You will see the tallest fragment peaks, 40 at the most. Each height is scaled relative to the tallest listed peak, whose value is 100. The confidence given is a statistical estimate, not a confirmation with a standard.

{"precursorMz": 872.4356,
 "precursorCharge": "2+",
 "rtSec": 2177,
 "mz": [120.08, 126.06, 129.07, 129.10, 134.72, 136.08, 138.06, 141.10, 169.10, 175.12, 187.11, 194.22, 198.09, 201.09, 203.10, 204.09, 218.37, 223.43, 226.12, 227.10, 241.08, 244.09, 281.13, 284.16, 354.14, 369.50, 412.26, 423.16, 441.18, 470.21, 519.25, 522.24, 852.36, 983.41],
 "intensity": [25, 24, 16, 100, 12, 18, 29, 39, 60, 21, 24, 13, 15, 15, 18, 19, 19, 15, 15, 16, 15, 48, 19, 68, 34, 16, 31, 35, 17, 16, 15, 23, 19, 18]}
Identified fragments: 187.11 is y2 +AP; 284.16 is y3 +P; 412.26 is y4 +K; 354.14 is b3 +DTH; 441.18 is b4 +S; 983.41 is b9; 169.10 is y2-H2O; 423.16 is b4-H2O; 522.24 is b5-H2O
Matches:
* DTHSVDVDNHIVKPAP: highly likely
Mods: none | Molecular formula: C75H118N22O26 | Mass error: -1.2 ppm | Cleavages seen: 6 of 15 | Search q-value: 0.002 | Residues the ladder does not order: D1-H3, V5-N9, H10-V12, A15-P16

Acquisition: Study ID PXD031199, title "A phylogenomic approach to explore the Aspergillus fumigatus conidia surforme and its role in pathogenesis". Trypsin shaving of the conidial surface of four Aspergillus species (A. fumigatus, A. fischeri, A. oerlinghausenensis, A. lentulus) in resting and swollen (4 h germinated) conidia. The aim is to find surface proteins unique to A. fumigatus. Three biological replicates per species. Sample conditions: material: conidial surface peptides (trypsin shaving); medium: potato dextrose agar. Enzyme: trypsin. The measurements were made on Q Exactive HF.